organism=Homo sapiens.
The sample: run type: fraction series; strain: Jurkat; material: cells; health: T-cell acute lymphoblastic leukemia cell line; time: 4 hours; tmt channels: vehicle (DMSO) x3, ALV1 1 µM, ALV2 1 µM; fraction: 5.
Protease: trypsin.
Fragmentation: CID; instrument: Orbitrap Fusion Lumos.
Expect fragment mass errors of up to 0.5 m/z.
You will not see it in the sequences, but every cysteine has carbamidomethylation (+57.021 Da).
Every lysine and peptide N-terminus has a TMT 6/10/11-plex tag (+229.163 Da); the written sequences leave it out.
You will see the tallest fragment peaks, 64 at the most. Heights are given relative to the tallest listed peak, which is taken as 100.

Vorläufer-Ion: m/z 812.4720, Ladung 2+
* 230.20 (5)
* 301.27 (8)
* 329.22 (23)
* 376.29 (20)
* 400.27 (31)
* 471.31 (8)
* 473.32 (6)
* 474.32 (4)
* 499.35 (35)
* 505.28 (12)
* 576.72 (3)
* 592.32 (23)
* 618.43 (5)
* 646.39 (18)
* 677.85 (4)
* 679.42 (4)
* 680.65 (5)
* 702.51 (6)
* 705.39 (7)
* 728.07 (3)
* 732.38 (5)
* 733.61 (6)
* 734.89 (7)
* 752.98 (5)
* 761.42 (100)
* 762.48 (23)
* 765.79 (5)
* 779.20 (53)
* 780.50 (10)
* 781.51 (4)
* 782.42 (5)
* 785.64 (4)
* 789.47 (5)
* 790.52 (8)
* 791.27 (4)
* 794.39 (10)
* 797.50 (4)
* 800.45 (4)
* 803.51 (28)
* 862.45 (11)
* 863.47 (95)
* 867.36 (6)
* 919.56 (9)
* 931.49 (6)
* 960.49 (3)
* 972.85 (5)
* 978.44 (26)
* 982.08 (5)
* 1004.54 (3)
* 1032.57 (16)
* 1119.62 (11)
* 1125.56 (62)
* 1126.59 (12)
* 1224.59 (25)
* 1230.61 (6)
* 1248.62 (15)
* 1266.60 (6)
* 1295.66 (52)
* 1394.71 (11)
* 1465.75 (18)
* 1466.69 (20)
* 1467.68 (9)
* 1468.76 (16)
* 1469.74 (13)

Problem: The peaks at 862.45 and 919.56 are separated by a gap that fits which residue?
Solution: The spacing comes out at 57.11. That corresponds to glycine (G), residue mass 57.02.

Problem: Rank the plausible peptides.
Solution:
1) VAVFDTGLSEK [99%]

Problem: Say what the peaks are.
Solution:
ion	m/z
b5	761.42
y6	863.47
y8	1125.56
y10	1295.66
b3	499.35
b2	400.27
precursor-H2O++	803.51
y7	978.44
y9	1224.59
y5	762.48
y3	592.32
b1	329.22
y1	376.29
b4	646.39
b8	1032.57
b10	1248.62
y8 13C	1126.59
y2	505.28
b9	1119.62
b6	862.45
b7	919.56
a3	471.31
a1	301.27
y4	705.39
b10-H2O	1230.61
a4	618.43
a8	1004.54
y7-H2O	960.49

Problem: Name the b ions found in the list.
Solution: b1, b2, b3, b4, b5, b6, b7, b8, b9 and b10.

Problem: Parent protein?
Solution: Membrane-bound transcription factor site-1 protease (MBTPS1, Q14703), residues 214 to 224.

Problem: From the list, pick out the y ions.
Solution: y1, y2, y3, y4, y5, y6, y7, y8, y9 and y10.